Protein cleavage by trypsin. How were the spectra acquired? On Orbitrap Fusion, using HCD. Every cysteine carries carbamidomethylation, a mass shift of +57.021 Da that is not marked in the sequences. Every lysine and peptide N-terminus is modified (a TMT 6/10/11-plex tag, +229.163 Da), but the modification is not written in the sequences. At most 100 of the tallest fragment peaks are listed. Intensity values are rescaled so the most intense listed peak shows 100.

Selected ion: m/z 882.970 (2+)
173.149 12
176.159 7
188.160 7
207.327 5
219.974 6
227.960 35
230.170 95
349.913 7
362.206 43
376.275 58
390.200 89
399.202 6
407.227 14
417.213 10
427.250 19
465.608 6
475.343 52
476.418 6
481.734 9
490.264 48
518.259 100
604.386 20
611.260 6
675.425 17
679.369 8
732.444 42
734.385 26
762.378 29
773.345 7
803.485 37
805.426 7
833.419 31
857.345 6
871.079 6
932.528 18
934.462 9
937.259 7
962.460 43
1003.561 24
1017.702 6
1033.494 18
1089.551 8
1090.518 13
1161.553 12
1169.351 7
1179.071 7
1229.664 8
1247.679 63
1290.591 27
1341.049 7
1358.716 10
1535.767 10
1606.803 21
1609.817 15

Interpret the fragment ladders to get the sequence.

Precursor m/z = 882.970, charge = 2+, neutral mass = 1763.925 Da.

y series, C-terminal residue first, counted from water plus a proton (19.018):
y1 376.275: +357.257 = K(+229.16)
y2 475.343: +99.068 = V
y3 604.386: +129.043 = E
y4 675.425: +71.039 = A
y5 732.444: +57.019 = G
y6 803.485: +71.041 = A
y7 932.528: +129.043 = E
y8 1003.561: +71.033 = A
y10 1247.679: +244.118 = a gap that may be F + P, or L/I + M (this step gives no order)
Last y -> MH+ (whole peptide): 517.25 = a gap that may be C(+57.02) + Q, after taking off the terminal +229.16 (this step gives no order)

Reading from the N-terminal end, the b series starts at a proton (1.007):
b1 390.200: +389.193 = C(+57.02) with the terminal +229.16
b2 518.259: +128.059 = Q
b4 762.378: +244.119 = a gap that may be F + P, or L/I + M (this step gives no order)
b5 833.419: +71.041 = A
b6 962.460: +129.041 = E
b7 1033.494: +71.034 = A
b8 1090.518: +57.024 = G
b9 1161.553: +71.035 = A
b10 1290.591: +129.038 = E
Subtracting water and the last b ion from MH+: 456.33 = a gap that may be K(+229.16) + V (this step gives no order)

Putting the steps together: CQ[244.119]AEAGAEVK. This is not a full sequence.

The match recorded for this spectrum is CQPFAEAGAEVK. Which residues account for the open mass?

244.119 = PF (calculated 244.121)
The peptide's calculated mass is 1763.928 Da.

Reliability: secure, 99%
Peak annotations: cleaved tag = 230.170, a1 = 362.206, y1 = 376.275, b1 = 390.200, y2 = 475.343, a2 = 490.264, b2 = 518.259, y3 = 604.386, y4 = 675.425, y11-H2O^2 = 679.369, y5 = 732.444, a4 = 734.385, b4 = 762.378, y6 = 803.485, a5 = 805.426, b5 = 833.419, y7 = 932.528, a6 = 934.462, b6 = 962.460, y8 = 1003.561, b7 = 1033.494, b8 = 1090.518, b9 = 1161.553, y10-H2O = 1229.664, y10 = 1247.679, b10 = 1290.591, y11-NH3 = 1358.716